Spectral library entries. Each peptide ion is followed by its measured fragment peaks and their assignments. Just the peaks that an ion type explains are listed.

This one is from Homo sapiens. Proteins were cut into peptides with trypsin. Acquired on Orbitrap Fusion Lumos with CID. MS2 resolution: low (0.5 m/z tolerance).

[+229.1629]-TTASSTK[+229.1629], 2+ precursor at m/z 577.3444
303.2 106 a1
331.1 175 b1
376.2 168 y1
432.1 145 b2
475.3 62 a3
477.1 125 y2
503.1 197 b3
504.0 52 b3 isotope
546.2 244 y3-H2O
564.1 168 y3
568.4 999 prec-H2O^2
590.1 105 b4
651.2 308 y4
652.1 63 y4 isotope
659.2 41 b5-H2O
677.2 111 b5
722.4 149 y5
723.3 39 y5 isotope
778.2 65 b6
823.4 434 y6
824.3 93 y6 isotope
Reliability: 0.98

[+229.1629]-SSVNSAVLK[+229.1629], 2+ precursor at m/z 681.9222
317.2 65 b1
376.2 375 y1
377.1 43 y1 isotope
404.1 133 b2
475.3 88 a3
485.1 46 b3-H2O
489.2 357 y2
490.3 50 y2 isotope
503.2 171 b3
504.1 29 b3 isotope
588.3 191 y3
617.2 171 b4
618.3 76 b4 isotope
659.3 178 y4
660.4 85 y4 isotope
673.2 999 prec-H2O^2
704.2 114 b5
746.4 148 y5
775.2 227 b6
776.3 55 b6 isotope
843.4 34 y6-NH3
860.4 263 y6
861.4 69 y6 isotope
874.4 334 b7
875.4 62 b7 isotope
959.5 94 y7
960.5 30 y7 isotope
987.4 231 b8
988.4 78 b8 isotope
1046.5 138 y8
Reliability: 0.99

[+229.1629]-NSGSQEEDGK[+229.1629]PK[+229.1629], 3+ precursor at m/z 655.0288
344.2 22 b1
444.3 999 y4^2
473.2 228 y2
474.3 37 y2 isotope
501.8 80 y5^2
566.4 103 y6^2
649.1 172 prec-H2O^3
729.4 71 y9-H2O^2
745.9 237 b10^2
766.8 39 y10^2
810.5 68 y11^2
832.2 37 b6
961.2 29 b7
962.3 13 b7 isotope
1076.3 275 b8
1077.2 89 b8 isotope
Reliability: 0.99

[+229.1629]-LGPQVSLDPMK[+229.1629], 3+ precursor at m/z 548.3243
302.8 269 y3^2
360.3 103 y4^2
376.1 999 y1
377.2 23 y1 isotope
397.3 91 b6-H2O^2
400.2 31 b2
406.3 85 b6^2
453.8 304 b7-H2O^2
462.8 92 b7^2
469.1 179 a3
507.1 45 y2
520.3 310 b8^2
568.7 27 b9^2
604.2 289 y3
605.2 42 y3 isotope
625.2 33 b4
719.2 193 y4
720.2 59 y4 isotope
724.3 100 b5
725.4 21 b5 isotope
793.3 38 b6-H2O
811.3 28 b6
924.4 32 b7
925.5 18 b7 isotope
1039.4 95 b8
1040.4 33 b8 isotope
Reliability: 0.99

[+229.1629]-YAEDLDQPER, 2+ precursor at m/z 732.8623
365.2 26 a1
384.0 61 y3-NH3
393.2 49 b1
401.1 66 y3
464.1 24 b2
511.1 202 y4-H2O
512.1 235 y4-NH3
513.1 41 y4-NH3 isotope
529.2 752 y4
530.1 109 y4 isotope
593.1 78 b3
708.2 351 b4
709.2 64 b4 isotope
724.0 136 prec-H2O^2
757.2 226 y6
758.2 72 y6 isotope
821.2 32 b5
822.1 16 b5 isotope
872.2 36 y7
936.3 999 b6
937.3 259 b6 isotope
1001.2 25 y8
1002.3 14 y8 isotope
1064.2 142 b7
1065.4 41 b7 isotope
1072.4 93 y9
1073.5 16 y9 isotope
1290.4 61 b9
1291.3 18 b9 isotope
Reliability: 0.99

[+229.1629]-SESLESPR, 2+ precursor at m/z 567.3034
359.1 641 y3
360.1 75 y3 isotope
446.1 125 b2
533.2 95 b3
558.3 999 prec-H2O^2
646.2 124 b4
647.2 52 b4 isotope
688.1 191 y6
689.1 55 y6 isotope
747.3 78 a5
757.2 50 b5-H2O
758.2 72 b5-NH3
775.2 781 b5
862.2 350 b6
863.3 81 b6 isotope
959.2 60 b7
Reliability: 0.99